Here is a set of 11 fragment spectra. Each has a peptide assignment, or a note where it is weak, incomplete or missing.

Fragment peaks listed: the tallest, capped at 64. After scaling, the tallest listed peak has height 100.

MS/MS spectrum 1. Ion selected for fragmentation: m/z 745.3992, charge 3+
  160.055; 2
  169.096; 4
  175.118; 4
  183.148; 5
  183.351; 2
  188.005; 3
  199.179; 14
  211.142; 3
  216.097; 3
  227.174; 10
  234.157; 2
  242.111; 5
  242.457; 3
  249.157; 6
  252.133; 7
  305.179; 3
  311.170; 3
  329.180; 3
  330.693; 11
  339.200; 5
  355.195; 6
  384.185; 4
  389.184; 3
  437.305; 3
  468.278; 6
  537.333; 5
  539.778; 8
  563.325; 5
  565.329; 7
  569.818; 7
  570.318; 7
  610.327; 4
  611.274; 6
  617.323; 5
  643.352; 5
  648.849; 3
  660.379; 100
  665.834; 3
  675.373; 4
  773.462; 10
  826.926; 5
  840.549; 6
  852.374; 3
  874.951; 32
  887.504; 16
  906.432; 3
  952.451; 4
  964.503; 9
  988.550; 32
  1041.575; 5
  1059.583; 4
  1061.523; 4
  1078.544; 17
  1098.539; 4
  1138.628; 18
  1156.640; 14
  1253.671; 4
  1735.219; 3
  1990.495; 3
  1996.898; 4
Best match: LLSATPPSS[-18.0106]QNPATNIPLQFR
Confidence: 0.40
Other candidates: LLSATPPS[-18.0106]SQNPATNIPLQFR [0.40]
Localization is not certain.
Protein: Neutrophilic granule protein (Ngp, O08692) | Residues: 50-70 | Protein's organism: Mus musculus | Measured neutral mass: 2233.176 Da
Labelled peaks (top candidate): internal PA (169.096); y1 (175.118); internal IP-CO (183.148); a2 (199.179); internal IP (211.142); internal TN (216.097); b2 (227.174); internal TNI-H2O (311.170); internal TNI (329.180); y5^2 (330.693); internal PLQ (339.200); internal NPAT (384.185); b5-H2O (468.278); y4 (563.325); b6-H2O (565.329); y10-H2O^2 (569.818); y10-H2O^2 M+1 (570.318); y5-NH3 (643.352); y5 (660.379); y6 (773.462); y16^2 (874.951); y7 (887.504); b10 (964.503); y8 (988.550); y9-H2O (1041.575); y9 (1059.583); b11-NH3 (1061.523); b11 (1078.544); y10-H2O (1138.628); y10 (1156.640)

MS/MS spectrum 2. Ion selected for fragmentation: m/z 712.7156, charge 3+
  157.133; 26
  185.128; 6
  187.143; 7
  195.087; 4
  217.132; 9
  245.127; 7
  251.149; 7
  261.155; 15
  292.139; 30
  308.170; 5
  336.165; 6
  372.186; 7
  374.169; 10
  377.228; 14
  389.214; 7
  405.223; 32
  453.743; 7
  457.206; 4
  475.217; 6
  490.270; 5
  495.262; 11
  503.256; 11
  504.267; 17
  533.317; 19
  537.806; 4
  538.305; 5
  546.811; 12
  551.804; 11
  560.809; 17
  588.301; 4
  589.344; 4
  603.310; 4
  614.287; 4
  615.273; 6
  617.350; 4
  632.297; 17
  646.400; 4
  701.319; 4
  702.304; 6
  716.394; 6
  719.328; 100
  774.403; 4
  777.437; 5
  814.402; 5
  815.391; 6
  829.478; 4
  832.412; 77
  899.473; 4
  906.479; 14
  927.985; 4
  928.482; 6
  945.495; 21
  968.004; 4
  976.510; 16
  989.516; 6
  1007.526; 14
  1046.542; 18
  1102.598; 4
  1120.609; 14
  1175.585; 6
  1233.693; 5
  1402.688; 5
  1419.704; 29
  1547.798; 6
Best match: ALPGHLKPFETLLSQ[+0.9840]NQGGK
Confidence: 0.80
Other candidates: ALPGHLKPFETLLSQN[+0.9840]QGGK [0.15]
Localization is not certain.
Measured neutral mass: 2135.125 Da
Labelled peaks (top candidate): a2 (157.133); b2 (185.128); internal GH (195.087); internal PF-CO (217.132); internal PF (245.127); internal HL (251.149); y3 (261.155); internal PGH (292.139); internal GHL (308.170); y4-NH3 (372.186); internal PFE (374.169); y4 (389.214); internal LPGH (405.223); internal PFET (475.217); y5 (503.256); internal PGHLK (533.317); y11^2 (588.301); b6 (589.344); y6-NH3 (615.273); y6 (632.297); y7-H2O (701.319); y7-NH3 (702.304); y7 (719.328); y14^2 (774.403); y8-H2O (814.402); y8-NH3 (815.391); y8 (832.412); y16^2 (899.473); y17^2 (927.985); y17^2 M+1 (928.482); y9 (945.495); y18-NH3^2 (968.004); y18^2 (976.510); y10 (1046.542); y11 (1175.585); y13-NH3 (1402.688); y13 (1419.704); y14 (1547.798)

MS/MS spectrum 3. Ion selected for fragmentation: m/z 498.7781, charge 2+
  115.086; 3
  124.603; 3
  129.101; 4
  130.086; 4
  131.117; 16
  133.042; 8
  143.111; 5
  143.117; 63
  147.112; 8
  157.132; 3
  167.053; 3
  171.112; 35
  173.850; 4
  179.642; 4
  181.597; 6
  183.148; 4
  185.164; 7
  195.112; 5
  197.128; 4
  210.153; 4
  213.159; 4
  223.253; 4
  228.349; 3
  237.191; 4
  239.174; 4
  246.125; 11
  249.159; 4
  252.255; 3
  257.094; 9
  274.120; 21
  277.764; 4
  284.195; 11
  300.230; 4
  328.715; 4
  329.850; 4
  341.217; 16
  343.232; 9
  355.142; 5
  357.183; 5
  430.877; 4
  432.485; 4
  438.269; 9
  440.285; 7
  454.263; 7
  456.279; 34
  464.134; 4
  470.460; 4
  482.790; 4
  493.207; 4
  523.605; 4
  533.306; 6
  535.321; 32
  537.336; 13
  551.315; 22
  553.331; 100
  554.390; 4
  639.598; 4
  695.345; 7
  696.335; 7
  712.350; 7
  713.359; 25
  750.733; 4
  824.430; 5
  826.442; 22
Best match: AVLC[+57.0215]PP[+15.9949]PVK
Confidence: 0.65
Other candidates: AVLC[+57.0215]P[+15.9949]PPVK [0.05]
Localization is not certain.
Measured neutral mass: 995.542 Da
Labelled peaks (top candidate): y1-H2O (129.101); y1-NH3 (130.086); C(cam) immonium (133.042); a2 (143.117); y1 (147.112); b2 (171.112); internal VL-CO (185.164); internal PV (197.128); internal VL (213.159); internal LC[+57.0215]-CO (246.125); internal LC[+57.0215] (274.120); b3 (284.195); y3 (343.232); y6^2 (357.183); y4-H2O (438.269); y4 (456.279); y5 (553.331); y6-NH3 (696.335); y6 (713.359); y7 (826.442)

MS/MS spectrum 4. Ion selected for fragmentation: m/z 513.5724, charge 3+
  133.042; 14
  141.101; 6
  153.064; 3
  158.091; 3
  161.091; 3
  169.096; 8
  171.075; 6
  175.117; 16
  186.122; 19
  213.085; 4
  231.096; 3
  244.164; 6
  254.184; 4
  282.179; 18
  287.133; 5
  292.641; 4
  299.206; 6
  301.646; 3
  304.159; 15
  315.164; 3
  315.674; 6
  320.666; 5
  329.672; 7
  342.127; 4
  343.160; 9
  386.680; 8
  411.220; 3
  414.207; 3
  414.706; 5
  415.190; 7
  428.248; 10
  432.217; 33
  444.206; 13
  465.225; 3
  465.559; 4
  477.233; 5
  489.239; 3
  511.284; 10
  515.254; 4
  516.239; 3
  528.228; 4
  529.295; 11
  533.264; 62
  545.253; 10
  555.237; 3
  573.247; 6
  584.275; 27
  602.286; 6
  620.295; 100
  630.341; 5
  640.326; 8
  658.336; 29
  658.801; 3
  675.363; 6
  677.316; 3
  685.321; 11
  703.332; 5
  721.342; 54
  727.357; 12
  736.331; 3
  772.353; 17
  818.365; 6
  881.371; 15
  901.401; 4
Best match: IK[+57.0215]ETEC[+57.0215]TSTQER
Confidence: 0.40
Other candidates: [+57.0215]-IKETEC[+57.0215]TSTQER [0.30]
Localization is not certain.
Measured neutral mass: 1537.695 Da
Labelled peaks (top candidate): C(cam) immonium (133.042); b2-H2O^2 (141.101); y1-NH3 (158.091); y1 (175.117); internal ET-H2O (213.085); internal ET (231.096); b2-NH3 (282.179); y2-NH3 (287.133); b2 (299.206); y5-H2O^2 (301.646); y2 (304.159); internal K[+57.0215]E (315.164); b5-H2O^2 (320.666); b5^2 (329.672); b3-NH3 (411.220); y3-H2O (414.207); y3-NH3 (415.190); b3 (428.248); y3 (432.217); b4-H2O (511.284); y4-H2O (515.254); y4-NH3 (516.239); b4 (529.295); y4 (533.264); internal K[+57.0215]ETE (545.253); y5-H2O (602.286); y5 (620.295); a5 (630.341); b5-H2O (640.326); b5 (658.336); y6-H2O (703.332); y6 (721.342); b6 (818.365); y7 (881.371); b7-H2O (901.401)

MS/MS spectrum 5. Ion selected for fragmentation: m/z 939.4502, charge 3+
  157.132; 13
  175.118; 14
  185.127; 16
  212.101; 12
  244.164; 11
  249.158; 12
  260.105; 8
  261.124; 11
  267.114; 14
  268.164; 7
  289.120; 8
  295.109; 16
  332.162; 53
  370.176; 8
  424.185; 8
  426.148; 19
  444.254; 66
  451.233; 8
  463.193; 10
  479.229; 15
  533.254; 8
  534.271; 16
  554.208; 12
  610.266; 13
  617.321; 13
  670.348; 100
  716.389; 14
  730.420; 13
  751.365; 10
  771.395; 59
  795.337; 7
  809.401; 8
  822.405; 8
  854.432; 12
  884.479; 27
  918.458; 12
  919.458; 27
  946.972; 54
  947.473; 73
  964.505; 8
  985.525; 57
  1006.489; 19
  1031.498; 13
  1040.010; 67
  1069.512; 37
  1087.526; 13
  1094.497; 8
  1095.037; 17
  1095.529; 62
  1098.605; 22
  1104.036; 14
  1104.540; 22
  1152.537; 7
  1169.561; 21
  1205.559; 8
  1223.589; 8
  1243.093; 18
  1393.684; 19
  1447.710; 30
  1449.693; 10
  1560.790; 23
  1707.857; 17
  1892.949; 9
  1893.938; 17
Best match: ALM[+15.9949]FMQWGQFLD[-18.0106]HDITLTPEPATR
Confidence: 0.45
Other candidates: ALM[+15.9949]FMQWGQFLDHD[-18.0106]ITLTPEPATR [0.45]
Localization is not certain.
Protein: Myeloperoxidase (Mpo, P11247) | Residues: 223-246 | Protein's organism: Mus musculus | Measured neutral mass: 2815.329 Da
Labelled peaks (top candidate): a2 (157.132); y1 (175.118); b2 (185.127); internal MQ (260.105); internal LM[+15.9949] (261.124); internal M[+15.9949]F-CO (267.114); b3-CH4SO (268.164); internal M[+15.9949]F (295.109); b3 (332.162); internal M[+15.9949]FM (426.148); y4 (444.254); a4 (451.233); internal LD[-18.0106]HD (463.193); b4 (479.229); internal M[+15.9949]FMQ (554.208); b5 (610.266); y6 (670.348); y7 (771.395); y15^2 (854.432); y8 (884.479); y16^2 (918.458); y17^2 (946.972); y17^2 M+1 (947.473); y9 (985.525); y18-NH3^2 (1031.498); y18^2 (1040.010); y19-H2O^2 (1095.037); y19-NH3^2 (1095.529); y10 (1098.605); y19^2 (1104.036); y19^2 M+1 (1104.540); y20^2 (1169.561); y21^2 (1243.093); y13 (1447.710); y14 (1560.790); y15 (1707.857); y17 (1892.949); y17 M+1 (1893.938)

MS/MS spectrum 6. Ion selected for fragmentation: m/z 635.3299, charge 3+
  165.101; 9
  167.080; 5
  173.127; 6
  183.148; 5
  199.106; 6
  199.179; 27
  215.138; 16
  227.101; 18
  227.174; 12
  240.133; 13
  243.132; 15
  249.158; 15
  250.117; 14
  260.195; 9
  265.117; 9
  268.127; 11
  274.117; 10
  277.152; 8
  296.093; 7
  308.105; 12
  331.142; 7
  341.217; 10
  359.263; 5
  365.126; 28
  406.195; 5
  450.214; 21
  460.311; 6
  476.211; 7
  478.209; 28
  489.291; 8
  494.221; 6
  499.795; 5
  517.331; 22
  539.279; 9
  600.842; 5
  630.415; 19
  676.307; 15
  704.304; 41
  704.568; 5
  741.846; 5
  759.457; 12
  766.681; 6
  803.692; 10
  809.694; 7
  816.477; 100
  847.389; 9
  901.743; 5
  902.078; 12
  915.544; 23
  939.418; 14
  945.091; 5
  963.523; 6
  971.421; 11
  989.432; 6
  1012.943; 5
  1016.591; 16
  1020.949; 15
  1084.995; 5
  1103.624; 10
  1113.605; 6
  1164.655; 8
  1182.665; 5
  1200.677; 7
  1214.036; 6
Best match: FC[+57.0215]GLPQ[+0.9840]PSTVGELGTVLK
Confidence: 0.95
Error: -4.3 ppm | Protein: Myeloperoxidase (Mpo, P11247) | Residues: 579-596 | Protein's organism: Mus musculus | Measured neutral mass: 1902.968 Da
Labelled peaks: internal PQ[+0.9840]-CO (199.106); internal EL-CO (215.138); internal PQ[+0.9840] (227.101); internal EL (243.132); y2 (260.195); b2 (308.105); internal C[+57.0215]GL (331.142); y3 (359.263); b3 (365.126); a4 (450.214); y4 (460.311); b4 (478.209); y10-H2O^2 (499.795); y5 (517.331); y12^2 (600.842); y6 (630.415); a6 (676.307); b6 (704.304); y7 (759.457); y8 (816.477); y9 (915.544); b9-H2O (971.421); b9 (989.432); y10 (1016.591); y11 (1103.624); y12-H2O (1182.665); y12 (1200.677)

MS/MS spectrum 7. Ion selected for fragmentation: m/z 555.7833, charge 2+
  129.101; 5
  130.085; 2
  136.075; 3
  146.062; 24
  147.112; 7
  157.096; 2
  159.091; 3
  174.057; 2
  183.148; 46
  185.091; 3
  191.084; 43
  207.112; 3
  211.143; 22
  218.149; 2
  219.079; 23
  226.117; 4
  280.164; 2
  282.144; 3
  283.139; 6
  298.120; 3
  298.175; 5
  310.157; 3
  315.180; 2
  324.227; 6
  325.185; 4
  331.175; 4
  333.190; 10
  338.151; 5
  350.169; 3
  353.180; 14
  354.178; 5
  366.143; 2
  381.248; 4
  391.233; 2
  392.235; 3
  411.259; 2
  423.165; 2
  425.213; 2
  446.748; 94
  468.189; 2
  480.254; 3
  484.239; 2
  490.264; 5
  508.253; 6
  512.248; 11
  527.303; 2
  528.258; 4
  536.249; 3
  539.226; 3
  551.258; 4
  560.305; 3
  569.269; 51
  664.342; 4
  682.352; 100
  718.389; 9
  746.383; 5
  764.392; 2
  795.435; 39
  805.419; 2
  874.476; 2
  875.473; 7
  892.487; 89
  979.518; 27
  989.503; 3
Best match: MSPILGYW[+15.9949]K
Confidence: 0.35
Measured neutral mass: 1109.552 Da
Labelled peaks: y1-H2O (129.101); y1-NH3 (130.085); Y immonium (136.075); y1 (147.112); internal SP-CO (157.096); W immonium (159.091); internal PI-CO (183.148); internal SP (185.091); a2 (191.084); internal PI (211.143); b2 (219.079); internal SPI-H2O (280.164); b3-H2O (298.120); internal SPI (298.175); internal PIL (324.227); y2-H2O (331.175); internal YW[+15.9949]-CO (338.151); internal YW[+15.9949] (366.143); internal PILG (381.248); internal SPIL (411.259); internal GYW[+15.9949] (423.165); y7^2 (446.748); y8^2 (490.264); y3 (512.248); internal LGYW[+15.9949] (536.249); y4-H2O (551.258); y4 (569.269); y5 (682.352); internal PILGYW[+15.9949] (746.383); y6 (795.435); y7 (892.487); y8 (979.518)

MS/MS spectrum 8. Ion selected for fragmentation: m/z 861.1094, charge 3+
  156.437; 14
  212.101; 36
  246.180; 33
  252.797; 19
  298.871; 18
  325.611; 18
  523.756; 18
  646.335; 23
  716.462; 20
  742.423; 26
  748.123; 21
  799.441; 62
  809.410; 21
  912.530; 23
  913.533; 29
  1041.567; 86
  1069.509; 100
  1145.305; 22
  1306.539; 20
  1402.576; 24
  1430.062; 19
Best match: not identified
Measured neutral mass: 2580.306 Da

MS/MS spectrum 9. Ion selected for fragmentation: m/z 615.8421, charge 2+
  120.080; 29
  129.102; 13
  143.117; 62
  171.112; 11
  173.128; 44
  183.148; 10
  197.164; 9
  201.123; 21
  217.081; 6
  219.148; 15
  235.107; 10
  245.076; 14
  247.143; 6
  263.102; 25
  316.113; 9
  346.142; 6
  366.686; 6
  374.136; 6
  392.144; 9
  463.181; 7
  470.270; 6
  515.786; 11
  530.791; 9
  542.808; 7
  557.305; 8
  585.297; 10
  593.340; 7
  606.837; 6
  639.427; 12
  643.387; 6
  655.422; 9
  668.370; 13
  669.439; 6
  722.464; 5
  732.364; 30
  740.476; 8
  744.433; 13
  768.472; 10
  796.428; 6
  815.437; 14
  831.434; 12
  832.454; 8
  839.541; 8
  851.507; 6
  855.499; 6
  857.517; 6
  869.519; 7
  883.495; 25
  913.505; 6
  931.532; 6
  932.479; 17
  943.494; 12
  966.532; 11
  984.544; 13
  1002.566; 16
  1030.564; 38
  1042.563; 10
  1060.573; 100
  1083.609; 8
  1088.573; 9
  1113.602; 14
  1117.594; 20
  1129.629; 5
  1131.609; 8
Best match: GLKTVFDE[-18.0106]AIR
Confidence: 0.60
Other candidates: GLKTVFD[-18.0106]EAIR [0.25]
Localization is not certain.
Measured neutral mass: 1229.670 Da
Labelled peaks (top candidate): F immonium (120.080); a2 (143.117); b2 (171.112); y6^2 (366.686); internal FDE[-18.0106] (374.136); y4 (470.270); y9^2 (530.791); y5 (585.297); precursor-H2O^2 (606.837); y6 (732.364); y7 (831.434); y8 (932.479); b9 (943.494); y9-H2O (1042.563); y9 (1060.573)

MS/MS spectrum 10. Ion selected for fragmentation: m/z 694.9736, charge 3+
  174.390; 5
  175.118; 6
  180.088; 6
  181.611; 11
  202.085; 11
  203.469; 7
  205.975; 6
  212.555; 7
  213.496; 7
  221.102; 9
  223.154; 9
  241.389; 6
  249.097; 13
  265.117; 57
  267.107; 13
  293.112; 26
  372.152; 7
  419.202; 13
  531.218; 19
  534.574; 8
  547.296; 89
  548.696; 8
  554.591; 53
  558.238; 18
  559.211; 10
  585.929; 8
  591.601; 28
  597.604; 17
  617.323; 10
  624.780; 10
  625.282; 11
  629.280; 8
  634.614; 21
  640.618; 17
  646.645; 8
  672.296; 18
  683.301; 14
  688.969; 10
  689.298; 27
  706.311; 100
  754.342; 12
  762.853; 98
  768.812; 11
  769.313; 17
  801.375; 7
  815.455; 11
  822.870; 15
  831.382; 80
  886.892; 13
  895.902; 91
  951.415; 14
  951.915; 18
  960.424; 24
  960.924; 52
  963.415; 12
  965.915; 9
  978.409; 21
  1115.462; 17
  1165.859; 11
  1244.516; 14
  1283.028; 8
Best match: YEEHLYERDEGDK[+58.0055]WR
Confidence: 0.55
Measured neutral mass: 2081.899 Da
Labelled peaks: y1 (175.118); internal EH-H2O (249.097); a2 (265.117); internal EH (267.107); b2 (293.112); a4 (531.218); y3 (547.296); y12^3 (554.591); b4 (559.211); y13^3 (597.604); y9^2 (624.780); y9^2 M+1 (625.282); y14^3 (640.618); b5 (672.296); precursor-H2O^3 (688.969); precursor-NH3^3 (689.298); y10^2 (706.311); y11-NH3^2 (754.342); y11^2 (762.853); b12^2 (768.812); b12^2 M+1 (769.313); y12-NH3^2 (822.870); y12^2 (831.382); y13-H2O^2 (886.892); y13^2 (895.902); y14-H2O^2 (951.415); y14-NH3^2 (951.915); y14^2 (960.424); y14^2 M+1 (960.924); y7 (963.415)

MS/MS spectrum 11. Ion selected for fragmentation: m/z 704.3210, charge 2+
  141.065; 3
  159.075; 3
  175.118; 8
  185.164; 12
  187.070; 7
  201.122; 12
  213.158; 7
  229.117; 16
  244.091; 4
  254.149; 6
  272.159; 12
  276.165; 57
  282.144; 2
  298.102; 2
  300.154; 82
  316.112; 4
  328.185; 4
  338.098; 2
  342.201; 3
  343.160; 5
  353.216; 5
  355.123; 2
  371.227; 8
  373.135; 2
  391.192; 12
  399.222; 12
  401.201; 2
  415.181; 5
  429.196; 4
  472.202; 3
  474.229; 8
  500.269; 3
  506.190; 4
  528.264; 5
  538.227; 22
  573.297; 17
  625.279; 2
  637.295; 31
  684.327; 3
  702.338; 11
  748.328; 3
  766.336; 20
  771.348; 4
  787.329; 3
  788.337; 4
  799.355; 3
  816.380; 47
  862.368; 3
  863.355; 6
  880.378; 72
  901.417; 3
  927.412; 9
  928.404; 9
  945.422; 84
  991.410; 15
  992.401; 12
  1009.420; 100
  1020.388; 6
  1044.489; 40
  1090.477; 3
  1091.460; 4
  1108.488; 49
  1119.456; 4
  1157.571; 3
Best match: ADIVENQ[+0.9840]VM[+15.9949]DTR
Confidence: 0.99
Error: -5.2 ppm | Protein: Glutathione S-transferase Mu 1 (Gstm1, P10649) | Residues: 97-108 | Protein's organism: Mus musculus | Measured neutral mass: 1406.627 Da
Labelled peaks: a2 (159.075); y1 (175.118); internal IV-CO (185.164); b2 (187.070); internal DI-CO (201.122); internal IV (213.158); internal DI (229.117); internal EN (244.091); a3 (272.159); y2 (276.165); b3-H2O (282.144); b3 (300.154); internal DIV (328.185); internal IVE (342.201); internal VEN (343.160); internal ENQ[+0.9840]-H2O (355.123); a4 (371.227); internal ENQ[+0.9840] (373.135); y3 (391.192); b4 (399.222); internal VENQ[+0.9840] (472.202); y4-CH4SO (474.229); a5 (500.269); b5 (528.264); y4 (538.227); y5-CH4SO (573.297); b6-NH3 (625.279); y5 (637.295); y6-CH4SO (702.338); y6-H2O (748.328); y6 (766.336); b7 (771.348); y7-CH4SO (816.380); y7-H2O (862.368); y7-NH3 (863.355); y7 (880.378); y8-CH4SO (945.422); y8-H2O (991.410); y8-NH3 (992.401); y8 (1009.420); y9-CH4SO (1044.489); y9-H2O (1090.477); y9-NH3 (1091.460); y9 (1108.488); y10-CH4SO (1157.571)

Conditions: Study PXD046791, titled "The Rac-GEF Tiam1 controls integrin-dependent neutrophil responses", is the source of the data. The sample was obtained from Mus musculus. Digestion of the proteins employed trypsin. Data were collected with HCD fragmentation on Orbitrap Fusion Lumos.